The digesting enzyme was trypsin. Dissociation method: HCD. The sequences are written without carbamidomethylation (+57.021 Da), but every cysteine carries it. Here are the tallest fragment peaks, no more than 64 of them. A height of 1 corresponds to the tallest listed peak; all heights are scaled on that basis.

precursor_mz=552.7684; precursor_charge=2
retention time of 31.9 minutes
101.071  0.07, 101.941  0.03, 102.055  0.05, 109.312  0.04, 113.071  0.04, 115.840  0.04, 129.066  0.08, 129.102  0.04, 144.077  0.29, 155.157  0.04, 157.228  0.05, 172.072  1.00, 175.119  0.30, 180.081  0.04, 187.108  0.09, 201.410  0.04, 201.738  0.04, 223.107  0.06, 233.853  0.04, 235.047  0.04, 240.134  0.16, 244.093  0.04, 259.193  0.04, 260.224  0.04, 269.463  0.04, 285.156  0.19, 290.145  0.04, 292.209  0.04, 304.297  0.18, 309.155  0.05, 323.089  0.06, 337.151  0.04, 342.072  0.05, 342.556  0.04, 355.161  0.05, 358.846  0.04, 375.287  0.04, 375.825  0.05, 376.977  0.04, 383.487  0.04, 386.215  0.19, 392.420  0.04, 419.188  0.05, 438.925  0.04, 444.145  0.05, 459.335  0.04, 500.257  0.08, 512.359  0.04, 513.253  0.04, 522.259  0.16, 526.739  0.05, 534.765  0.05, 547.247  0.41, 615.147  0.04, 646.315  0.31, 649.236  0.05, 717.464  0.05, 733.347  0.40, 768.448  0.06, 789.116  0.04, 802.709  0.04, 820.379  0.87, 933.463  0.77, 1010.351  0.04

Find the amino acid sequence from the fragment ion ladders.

For the precursor at m/z 552.7684 in charge state 2+, the neutral mass is 1103.522 Da.

y series, C-terminal end first, starting from the mass of water plus a proton (19.018):
y1 175.119: +156.101 = R
y2 290.145: +115.026 = D
y3 419.188: +129.043 = E
y4 547.247: +128.059 = Q
y5 646.315: +99.068 = V
y6 733.347: +87.032 = S
y7 820.379: +87.032 = S
y8 933.463: +113.084 = L/I
Taking the last y ion from MH+ leaves 171.07 = maybe G + N; order not shown

Reading the b ions from the N-terminus, with a proton (1.007) as the start:
b? 172.072: +171.065 = maybe G + N; order not shown
b? 285.156: +113.084 = L/I

Together the steps give <gap 171.065>LSSVQEDR, with each open stretch written as its mass. I and L are not distinguished.

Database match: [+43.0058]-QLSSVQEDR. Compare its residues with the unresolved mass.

171.065 Da is [+43.0058]-Q, whose residues add up to 171.064.
Whole peptide: calculated 1103.521 Da, measured 1103.522.

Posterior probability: 99%
Fragment ions: 172.072 b1, 820.379 y7, 933.463 y8, 547.247 y4, 733.347 y6, 646.315 y5, 175.119 y1, 144.077 a1, 285.156 b2, 187.108 int SV, 101.071 Q immonium, 419.188 y3, 102.055 E immonium, 355.161 b3-NH3, 290.145 y2